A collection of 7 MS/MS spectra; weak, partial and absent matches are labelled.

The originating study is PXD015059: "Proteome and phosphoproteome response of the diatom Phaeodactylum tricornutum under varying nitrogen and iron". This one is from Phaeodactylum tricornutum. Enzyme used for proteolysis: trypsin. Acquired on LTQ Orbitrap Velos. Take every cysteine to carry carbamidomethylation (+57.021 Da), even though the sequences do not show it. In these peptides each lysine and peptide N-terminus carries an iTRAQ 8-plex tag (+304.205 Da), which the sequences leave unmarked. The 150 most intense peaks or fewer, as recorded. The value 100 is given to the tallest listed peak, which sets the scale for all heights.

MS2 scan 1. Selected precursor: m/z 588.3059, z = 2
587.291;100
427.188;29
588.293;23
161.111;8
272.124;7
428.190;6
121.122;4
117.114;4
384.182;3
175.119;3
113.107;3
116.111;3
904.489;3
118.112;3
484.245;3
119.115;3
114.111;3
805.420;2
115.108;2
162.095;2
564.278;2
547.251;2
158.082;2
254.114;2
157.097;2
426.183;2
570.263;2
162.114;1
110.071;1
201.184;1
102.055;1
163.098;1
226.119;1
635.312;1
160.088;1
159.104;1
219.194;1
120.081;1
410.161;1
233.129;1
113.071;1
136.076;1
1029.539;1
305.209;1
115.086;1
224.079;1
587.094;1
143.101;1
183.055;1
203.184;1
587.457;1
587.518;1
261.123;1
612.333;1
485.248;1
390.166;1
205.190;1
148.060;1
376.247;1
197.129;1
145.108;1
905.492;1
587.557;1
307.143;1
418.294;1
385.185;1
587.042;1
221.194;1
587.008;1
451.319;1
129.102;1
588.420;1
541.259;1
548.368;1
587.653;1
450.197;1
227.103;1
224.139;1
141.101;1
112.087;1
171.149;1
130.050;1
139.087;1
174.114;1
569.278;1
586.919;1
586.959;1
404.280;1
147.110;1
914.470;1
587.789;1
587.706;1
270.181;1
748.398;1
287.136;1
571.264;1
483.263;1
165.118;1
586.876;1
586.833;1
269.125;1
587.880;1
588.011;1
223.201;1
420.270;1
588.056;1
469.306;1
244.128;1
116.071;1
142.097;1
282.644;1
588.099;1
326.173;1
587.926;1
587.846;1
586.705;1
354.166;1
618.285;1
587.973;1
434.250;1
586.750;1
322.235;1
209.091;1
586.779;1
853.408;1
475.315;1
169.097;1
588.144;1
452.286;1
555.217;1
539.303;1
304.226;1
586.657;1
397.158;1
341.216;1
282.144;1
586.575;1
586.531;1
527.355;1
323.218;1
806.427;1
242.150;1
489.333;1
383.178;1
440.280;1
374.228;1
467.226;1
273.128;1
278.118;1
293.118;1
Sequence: none found

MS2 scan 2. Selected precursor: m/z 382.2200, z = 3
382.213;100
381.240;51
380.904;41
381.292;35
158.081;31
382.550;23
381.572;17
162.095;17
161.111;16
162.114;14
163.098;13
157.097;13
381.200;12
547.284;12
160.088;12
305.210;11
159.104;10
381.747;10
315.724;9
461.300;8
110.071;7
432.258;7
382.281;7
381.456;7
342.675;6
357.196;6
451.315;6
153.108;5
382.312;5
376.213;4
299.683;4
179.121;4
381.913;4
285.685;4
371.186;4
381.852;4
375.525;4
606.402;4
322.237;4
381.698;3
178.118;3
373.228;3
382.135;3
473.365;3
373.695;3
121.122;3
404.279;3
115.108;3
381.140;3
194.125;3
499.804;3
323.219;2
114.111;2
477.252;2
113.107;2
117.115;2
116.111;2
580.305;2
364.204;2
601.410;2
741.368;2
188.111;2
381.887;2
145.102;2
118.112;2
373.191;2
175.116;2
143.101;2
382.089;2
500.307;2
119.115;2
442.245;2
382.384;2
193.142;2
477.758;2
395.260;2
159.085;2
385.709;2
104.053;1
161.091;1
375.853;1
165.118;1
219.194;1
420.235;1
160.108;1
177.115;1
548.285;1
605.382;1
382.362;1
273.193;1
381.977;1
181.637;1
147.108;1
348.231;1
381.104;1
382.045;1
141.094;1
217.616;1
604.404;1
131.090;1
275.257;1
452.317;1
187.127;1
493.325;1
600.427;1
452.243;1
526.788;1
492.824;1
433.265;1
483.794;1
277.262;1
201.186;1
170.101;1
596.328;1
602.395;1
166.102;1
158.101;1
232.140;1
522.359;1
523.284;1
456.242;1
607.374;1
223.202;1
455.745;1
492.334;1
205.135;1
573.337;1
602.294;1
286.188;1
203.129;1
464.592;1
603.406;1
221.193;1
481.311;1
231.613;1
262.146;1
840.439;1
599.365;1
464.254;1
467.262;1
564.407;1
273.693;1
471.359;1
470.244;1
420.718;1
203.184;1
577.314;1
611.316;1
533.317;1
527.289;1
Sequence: VGHDGLSR
Match probability: 70%
Assignments:
110.07  imm H
113.11  tag reporter
114.11  tag reporter
115.11  tag reporter
116.11  tag reporter
117.12  tag reporter
118.11  tag reporter
119.12  tag reporter
121.12  tag reporter
175.12  y(1)
262.15  y(2)
299.68  b(3)++
305.21  tag ion
342.68  y(6)++
357.20  b(4)++
371.19  y(7)++
376.21  precursor-H2O+++
382.21  precursor+++
385.71  b(5)++
404.28  b(1)
432.26  y(4)
433.27  y(4) M+1
442.25  b(6)++
461.30  b(2)
547.28  y(5)
548.29  y(5) M+1
741.37  y(7)

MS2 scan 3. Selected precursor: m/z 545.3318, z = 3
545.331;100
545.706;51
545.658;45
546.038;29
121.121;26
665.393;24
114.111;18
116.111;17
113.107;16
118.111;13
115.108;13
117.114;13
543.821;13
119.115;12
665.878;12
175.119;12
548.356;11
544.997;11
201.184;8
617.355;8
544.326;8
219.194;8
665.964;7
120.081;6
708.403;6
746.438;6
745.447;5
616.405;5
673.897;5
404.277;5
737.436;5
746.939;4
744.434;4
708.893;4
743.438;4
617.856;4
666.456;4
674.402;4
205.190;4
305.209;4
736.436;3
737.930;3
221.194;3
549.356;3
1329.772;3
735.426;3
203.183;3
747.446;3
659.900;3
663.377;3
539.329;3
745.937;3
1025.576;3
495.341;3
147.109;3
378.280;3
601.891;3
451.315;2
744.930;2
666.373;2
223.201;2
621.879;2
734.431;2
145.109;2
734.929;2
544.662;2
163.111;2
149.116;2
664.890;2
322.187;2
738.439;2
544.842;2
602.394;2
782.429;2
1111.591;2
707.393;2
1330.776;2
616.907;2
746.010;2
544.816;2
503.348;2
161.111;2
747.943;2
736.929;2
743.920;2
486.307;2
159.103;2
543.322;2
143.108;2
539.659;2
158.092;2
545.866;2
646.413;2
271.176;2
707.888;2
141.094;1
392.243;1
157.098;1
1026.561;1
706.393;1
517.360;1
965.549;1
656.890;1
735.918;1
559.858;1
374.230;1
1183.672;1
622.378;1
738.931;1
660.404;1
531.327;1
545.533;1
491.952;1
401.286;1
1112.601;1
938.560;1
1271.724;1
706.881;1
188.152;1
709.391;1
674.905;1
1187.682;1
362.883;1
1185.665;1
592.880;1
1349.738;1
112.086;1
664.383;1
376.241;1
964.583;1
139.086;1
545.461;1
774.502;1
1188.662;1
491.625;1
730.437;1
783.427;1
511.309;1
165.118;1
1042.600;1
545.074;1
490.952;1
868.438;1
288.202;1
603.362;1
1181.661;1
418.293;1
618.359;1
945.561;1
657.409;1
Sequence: SFKDFLIR
Match probability: 90%
Error: -4.7 ppm | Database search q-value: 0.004
Assignments:
112.09  imm R-NH3
113.11  tag reporter
114.11  tag reporter
115.11  tag reporter
116.11  tag reporter
117.11  tag reporter
118.11  tag reporter
119.12  tag reporter
121.12  tag reporter
158.09  y(1)-NH3
175.12  y(1)
271.18  y(2)-NH3
288.20  y(2)
305.21  tag ion
392.24  b(1)
401.29  y(3)
486.31  b(3)++
511.31  a(2)
531.33  y(4)-NH3
539.33  precursor-H2O+++
539.66  precursor-H2O+++ M+1
545.33  precursor+++
548.36  y(4)
549.36  y(4) M+1
617.36  b(5)++
617.86  b(5)++ M+1
618.36  b(5)++ M+2
621.88  y(7)++
622.38  y(7)++ M+1
663.38  y(5)
664.38  y(5) M+1
664.89  b(6)-H2O++
665.39  b(6)-NH3++
673.90  b(6)++
674.40  b(6)++ M+1
674.91  b(6)++ M+2
730.44  b(7)++
1329.77  b(6)-NH3
1330.78  b(6)-NH3 M+1

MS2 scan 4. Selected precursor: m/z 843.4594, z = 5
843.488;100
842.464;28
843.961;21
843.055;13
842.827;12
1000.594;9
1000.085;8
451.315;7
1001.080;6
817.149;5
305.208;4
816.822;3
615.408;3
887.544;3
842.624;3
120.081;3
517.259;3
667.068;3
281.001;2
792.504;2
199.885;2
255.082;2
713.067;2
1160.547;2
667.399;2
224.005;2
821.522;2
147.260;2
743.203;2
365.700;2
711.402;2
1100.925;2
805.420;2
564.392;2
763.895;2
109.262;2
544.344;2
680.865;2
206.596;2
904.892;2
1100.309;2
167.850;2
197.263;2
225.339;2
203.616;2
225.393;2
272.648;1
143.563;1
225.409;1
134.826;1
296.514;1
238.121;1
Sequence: unknown

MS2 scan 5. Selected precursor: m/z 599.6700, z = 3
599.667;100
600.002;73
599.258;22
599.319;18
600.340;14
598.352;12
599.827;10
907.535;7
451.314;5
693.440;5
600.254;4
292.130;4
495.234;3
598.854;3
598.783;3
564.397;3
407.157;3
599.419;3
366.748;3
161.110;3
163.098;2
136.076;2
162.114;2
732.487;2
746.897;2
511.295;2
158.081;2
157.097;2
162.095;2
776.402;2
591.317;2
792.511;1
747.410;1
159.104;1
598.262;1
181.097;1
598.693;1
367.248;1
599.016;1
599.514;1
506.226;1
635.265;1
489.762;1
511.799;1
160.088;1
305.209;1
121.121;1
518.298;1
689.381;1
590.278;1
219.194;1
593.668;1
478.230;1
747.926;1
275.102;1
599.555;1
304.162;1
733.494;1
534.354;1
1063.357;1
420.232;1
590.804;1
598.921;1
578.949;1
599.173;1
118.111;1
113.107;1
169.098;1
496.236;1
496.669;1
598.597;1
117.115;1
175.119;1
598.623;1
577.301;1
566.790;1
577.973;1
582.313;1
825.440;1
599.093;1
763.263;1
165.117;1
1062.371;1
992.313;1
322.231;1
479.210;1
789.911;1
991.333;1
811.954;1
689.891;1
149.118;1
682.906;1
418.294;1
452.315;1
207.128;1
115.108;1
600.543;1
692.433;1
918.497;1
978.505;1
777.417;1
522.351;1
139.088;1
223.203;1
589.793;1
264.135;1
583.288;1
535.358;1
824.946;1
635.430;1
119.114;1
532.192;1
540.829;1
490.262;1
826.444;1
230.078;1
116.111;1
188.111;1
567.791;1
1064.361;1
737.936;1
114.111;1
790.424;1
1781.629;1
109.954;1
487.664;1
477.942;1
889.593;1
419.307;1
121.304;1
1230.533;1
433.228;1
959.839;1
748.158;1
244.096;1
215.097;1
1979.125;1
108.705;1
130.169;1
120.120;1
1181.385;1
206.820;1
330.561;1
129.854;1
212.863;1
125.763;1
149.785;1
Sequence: unassigned

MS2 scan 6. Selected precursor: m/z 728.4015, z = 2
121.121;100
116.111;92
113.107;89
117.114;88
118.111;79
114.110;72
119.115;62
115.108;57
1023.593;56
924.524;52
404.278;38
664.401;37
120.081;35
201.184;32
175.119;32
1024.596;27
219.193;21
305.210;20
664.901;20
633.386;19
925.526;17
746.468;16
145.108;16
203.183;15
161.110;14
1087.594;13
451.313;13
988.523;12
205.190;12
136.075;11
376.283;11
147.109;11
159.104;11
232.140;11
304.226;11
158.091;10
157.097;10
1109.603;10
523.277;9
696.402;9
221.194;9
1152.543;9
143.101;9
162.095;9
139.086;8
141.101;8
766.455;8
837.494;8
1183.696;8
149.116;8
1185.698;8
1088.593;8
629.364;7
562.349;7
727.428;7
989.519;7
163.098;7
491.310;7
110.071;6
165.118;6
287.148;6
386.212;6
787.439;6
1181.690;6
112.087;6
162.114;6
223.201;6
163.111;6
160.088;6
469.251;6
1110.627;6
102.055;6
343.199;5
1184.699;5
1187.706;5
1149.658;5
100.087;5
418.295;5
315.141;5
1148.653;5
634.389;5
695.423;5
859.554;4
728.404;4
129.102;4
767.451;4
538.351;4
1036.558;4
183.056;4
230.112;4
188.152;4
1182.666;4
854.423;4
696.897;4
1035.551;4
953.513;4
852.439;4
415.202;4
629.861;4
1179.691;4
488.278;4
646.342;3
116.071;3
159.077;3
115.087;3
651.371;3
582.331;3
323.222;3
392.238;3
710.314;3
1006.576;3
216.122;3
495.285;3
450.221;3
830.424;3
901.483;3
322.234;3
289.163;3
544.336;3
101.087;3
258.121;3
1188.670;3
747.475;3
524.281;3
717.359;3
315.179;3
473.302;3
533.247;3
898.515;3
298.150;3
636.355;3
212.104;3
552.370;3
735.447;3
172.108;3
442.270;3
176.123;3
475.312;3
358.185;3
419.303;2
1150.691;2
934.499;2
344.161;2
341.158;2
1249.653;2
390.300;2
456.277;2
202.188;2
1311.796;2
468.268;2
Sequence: VSAALLM[+15.9949]AM[+15.9949]GR
Match probability: 98%
Error: -0.5 ppm | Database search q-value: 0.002
Assignments:
112.09  imm R-NH3
113.11  tag reporter
114.11  tag reporter
115.11  tag reporter
116.11  tag reporter
117.11  tag reporter
118.11  tag reporter
119.12  tag reporter
121.12  tag reporter
158.09  y(1)-NH3
175.12  y(1)
176.12  y(1) M+1
232.14  y(2)
305.21  tag ion
315.18  y(3)-CH4SO
376.28  a(1)
386.21  y(4)-CH4SO
404.28  b(1)
473.30  b(2)-H2O
491.31  b(2)
533.25  y(5)-CH4SO
544.34  b(3)-H2O
562.35  b(3)
633.39  b(4)
634.39  b(4) M+1
696.40  precursor-CH4SO++
728.40  precursor++
746.47  b(5)
747.48  b(5) M+1
859.55  b(6)
988.52  y(10)-CH4SO
989.52  y(10)-CH4SO M+1
1006.58  b(7)

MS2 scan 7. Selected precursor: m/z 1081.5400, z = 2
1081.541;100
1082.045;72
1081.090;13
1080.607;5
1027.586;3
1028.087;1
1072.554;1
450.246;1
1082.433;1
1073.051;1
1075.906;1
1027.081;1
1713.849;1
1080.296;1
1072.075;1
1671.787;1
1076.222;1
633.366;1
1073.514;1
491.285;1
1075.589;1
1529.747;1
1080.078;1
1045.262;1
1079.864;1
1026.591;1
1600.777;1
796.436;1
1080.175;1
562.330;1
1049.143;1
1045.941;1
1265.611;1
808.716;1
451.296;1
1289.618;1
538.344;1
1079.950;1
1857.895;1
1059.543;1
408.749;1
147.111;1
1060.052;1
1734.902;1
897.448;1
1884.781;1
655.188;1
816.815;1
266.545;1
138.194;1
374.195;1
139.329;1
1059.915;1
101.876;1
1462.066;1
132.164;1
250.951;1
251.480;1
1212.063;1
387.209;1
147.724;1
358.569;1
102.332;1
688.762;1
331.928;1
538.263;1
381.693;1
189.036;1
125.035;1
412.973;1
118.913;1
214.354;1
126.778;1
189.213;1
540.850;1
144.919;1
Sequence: WAAYTSTANEVVDGAFR
Match probability: 85%
Error: -4.3 ppm | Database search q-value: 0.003
Assignments:
450.25  y(4)
491.29  b(1)
562.33  b(2)
633.37  b(3)
796.44  b(4)
1059.54  y(10)-H2O
1072.55  precursor-H2O++
1073.05  precursor-H2O++ M+1
1081.54  precursor++
1082.05  precursor++ M+1
1265.61  y(12)
1529.75  y(14)
1600.78  y(15)
1671.79  y(16)